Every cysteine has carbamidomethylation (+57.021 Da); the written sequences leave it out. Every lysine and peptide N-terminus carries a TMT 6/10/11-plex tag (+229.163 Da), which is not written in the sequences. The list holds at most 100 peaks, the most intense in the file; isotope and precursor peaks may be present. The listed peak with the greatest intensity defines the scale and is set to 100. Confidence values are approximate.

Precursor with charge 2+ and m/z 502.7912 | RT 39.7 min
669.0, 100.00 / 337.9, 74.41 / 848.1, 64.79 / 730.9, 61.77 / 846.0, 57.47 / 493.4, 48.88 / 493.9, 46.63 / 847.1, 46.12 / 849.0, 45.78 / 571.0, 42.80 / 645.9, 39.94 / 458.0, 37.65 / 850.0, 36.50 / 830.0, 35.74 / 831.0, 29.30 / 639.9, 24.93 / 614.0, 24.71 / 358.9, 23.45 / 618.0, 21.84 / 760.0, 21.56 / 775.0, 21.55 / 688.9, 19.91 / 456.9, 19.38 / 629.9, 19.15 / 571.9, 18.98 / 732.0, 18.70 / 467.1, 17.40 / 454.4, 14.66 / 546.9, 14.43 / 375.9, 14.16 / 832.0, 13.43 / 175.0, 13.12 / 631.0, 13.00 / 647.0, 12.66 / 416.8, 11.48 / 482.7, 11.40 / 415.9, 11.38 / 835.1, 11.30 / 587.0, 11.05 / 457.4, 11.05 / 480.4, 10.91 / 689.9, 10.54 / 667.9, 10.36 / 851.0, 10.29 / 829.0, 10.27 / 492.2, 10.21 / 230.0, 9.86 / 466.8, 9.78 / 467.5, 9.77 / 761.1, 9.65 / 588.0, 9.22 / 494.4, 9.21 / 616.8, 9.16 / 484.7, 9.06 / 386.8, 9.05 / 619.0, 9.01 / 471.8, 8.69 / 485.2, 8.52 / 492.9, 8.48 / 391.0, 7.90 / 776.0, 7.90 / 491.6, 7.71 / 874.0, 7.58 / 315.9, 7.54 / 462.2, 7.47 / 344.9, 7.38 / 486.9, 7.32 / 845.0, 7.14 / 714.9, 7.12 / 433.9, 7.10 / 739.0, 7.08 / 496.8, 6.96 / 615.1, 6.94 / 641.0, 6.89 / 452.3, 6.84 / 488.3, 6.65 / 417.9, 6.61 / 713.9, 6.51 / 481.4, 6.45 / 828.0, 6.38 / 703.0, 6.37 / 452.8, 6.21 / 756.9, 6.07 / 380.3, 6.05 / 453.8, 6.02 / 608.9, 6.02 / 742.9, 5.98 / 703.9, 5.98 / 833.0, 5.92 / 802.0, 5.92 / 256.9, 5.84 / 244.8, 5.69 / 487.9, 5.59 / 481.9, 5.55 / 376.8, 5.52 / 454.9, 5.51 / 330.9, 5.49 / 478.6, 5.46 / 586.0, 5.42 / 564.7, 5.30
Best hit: EVLGAMR - toss-up
Precursor neutral mass: 1003.568 Da
Explained peaks: {"493.4": "parent-H2O++", "571.0": "b(3)", "645.9": "y(6)", "458.0": "b(2)", "830.0": "b(6)", "358.9": "b(1)", "571.9": "b(3) iso1", "546.9": "y(5)", "175.0": "y(1)", "647.0": "y(6) iso1", "416.8": "y(4)-NH3", "433.9": "y(4)", "330.9": "a(1)"}

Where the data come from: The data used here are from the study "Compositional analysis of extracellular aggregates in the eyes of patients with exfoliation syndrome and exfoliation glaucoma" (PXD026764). Sample source (organism): Homo sapiens. Sample details: material: lens capsule; fraction: 21% acetonitrile elution step. Proteins were cut into peptides with trypsin. Run on Orbitrap Fusion, fragmented with CID. Fragments were measured at unit resolution, so match them within 0.5 m/z.